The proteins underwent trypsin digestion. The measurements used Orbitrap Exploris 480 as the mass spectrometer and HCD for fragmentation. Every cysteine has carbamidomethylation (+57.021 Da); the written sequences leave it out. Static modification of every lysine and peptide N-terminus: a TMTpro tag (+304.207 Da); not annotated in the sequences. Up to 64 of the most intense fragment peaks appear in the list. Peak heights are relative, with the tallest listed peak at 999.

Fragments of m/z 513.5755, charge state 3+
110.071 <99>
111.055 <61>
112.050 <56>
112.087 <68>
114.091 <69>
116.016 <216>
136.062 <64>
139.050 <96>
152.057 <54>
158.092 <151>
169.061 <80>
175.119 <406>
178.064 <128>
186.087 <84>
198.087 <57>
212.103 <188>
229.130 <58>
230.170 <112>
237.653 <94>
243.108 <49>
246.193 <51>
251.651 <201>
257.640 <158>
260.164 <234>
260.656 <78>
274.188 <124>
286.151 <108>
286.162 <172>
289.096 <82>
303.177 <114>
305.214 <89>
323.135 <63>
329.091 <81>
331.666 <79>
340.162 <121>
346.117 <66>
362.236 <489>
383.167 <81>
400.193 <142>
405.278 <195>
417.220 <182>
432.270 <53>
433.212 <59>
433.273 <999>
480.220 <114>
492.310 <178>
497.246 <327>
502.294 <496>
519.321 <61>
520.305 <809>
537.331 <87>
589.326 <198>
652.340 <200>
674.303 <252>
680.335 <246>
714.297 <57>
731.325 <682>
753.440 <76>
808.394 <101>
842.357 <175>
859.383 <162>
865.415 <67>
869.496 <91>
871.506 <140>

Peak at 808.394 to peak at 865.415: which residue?
Between the peaks lies a gap of 57.021, matching glycine (G), for which the residue mass is 57.021.

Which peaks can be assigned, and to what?
175.119 y1 +R, 303.177 y2 +Q, 417.220 y3 +N, 257.640 y4^2+ +P, 674.303 y5 +C, 731.325 y6 +G, 859.383 y7 +Q, 362.236 b1 +G, 433.273 b2 +A, 520.305 b3 +S, 680.335 b4 +C, 808.394 b5 +Q, 865.415 b6 +G, 158.092 y1-NH3, 286.151 y2-NH3, 400.193 y3-NH3, 497.246 y4-NH3, 714.297 y6-NH3, 842.357 y7-NH3, 502.294 b3-H2O, 405.278 a2, 492.310 a3, 652.340 a4, 186.087 internal QG, 212.103 internal PN, 243.108 internal NQ, 289.096 internal CQ, 340.162 internal PNQ, 346.117 internal CQG, 112.087 Imm-R-NH3, 305.214 tag ion

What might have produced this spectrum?
* GASCQGCPNQR (confidence 99%)